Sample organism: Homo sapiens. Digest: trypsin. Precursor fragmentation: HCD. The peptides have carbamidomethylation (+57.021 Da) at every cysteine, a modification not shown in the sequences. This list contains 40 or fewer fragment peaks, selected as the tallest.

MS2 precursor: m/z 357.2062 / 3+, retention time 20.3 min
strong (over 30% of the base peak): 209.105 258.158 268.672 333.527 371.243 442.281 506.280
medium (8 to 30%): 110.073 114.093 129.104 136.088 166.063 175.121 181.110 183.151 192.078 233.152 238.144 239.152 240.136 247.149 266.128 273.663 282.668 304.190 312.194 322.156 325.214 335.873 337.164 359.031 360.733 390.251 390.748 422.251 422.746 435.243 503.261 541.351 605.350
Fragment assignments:
  175.12 y1
  322.16 y2
  435.24 y3
  506.28 y4
  605.35 y5
  333.53 y8+++
  209.11 b2
  337.16 b3
  282.67 b5++
  258.16 y2-CH4SO
  371.24 y3-CH4SO
  442.28 y4-CH4SO
  541.35 y5-CH4SO
  422.75 y7-NH3++
  273.66 b5-H2O++
  181.11 a2
  335.87 parent-CH4SO+++
  110.07 Imm-H
Best match: AHQKVAIM[Oxidation]R
ID confidence: secure
Alternatives: none
Modifications: oxidation on M8
Molecular formula: C45H80N16O12S
Mass error: +9.8 ppm
Intensity explained: 60%
Bonds covered: 8 of 8
Source protein: Hypoxia-inducible factor 1-alpha inhibitor (HIF1AN, Q9NWT6)
Protein positions: 312-320
Taxon: Homo sapiens
Order not fixed by the main ion series: none